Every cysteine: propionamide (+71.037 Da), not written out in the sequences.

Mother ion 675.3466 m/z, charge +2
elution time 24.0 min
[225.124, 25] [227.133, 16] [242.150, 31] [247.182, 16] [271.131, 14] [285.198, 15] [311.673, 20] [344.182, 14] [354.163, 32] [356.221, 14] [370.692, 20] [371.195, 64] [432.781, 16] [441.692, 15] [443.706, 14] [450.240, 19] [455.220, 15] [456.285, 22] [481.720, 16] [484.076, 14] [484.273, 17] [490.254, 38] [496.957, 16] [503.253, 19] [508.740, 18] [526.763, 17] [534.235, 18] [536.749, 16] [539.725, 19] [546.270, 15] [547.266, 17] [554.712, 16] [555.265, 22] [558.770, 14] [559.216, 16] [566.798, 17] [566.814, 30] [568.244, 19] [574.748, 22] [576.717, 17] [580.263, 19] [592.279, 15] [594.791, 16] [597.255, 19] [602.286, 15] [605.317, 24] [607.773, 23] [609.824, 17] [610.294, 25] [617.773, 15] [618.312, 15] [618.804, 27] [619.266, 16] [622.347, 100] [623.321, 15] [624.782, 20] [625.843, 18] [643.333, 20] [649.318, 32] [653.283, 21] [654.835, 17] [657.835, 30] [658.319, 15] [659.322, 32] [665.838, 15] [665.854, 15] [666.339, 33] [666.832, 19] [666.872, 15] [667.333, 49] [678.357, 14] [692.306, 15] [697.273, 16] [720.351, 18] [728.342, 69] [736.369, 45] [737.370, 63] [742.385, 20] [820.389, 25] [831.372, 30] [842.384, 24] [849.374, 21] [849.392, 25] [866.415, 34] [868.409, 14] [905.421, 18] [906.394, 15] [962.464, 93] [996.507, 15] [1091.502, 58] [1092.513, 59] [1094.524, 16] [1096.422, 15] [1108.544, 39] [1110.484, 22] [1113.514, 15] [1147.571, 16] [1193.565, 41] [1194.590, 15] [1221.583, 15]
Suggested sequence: LQELEDQYRR
Confidence in the match: confident, 99%
Theoretical neutral mass: 1348.6735 Da | Matched intensity: 39% | Bonds covered: 6 of 9 | Protein match: Kinesin-like protein KIF1A (KIF1A, Q12756) | Protein positions: 642-651 | Taxon: Homo sapiens
Fragment assignments:
- y4+, 622.347
- y5+, 737.370
- y6+, 866.415
- y7++, 490.254
- y8+, 1108.544
- y9++, 618.804
- b2+, 242.150
- b3+, 371.195
- b4+, 484.273
- b6+, 728.342
- y4-NH3+, 605.317
- y5-NH3+, 720.351
- y6-NH3+, 849.392
- y7-NH3+, 962.464
- y8-NH3+, 1091.502
- y8-NH3++, 546.270
- y9-NH3++, 610.294
- b2-NH3+, 225.124
- b3-NH3+, 354.163
- a4+, 456.285
- p-H2O++, 666.339
- p-NH3++, 666.832
- y8-NH3+ M+1, 1092.513

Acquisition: organism=Homo sapiens. Proteolysis: trypsin. The measurements were made on timsTOF Pro.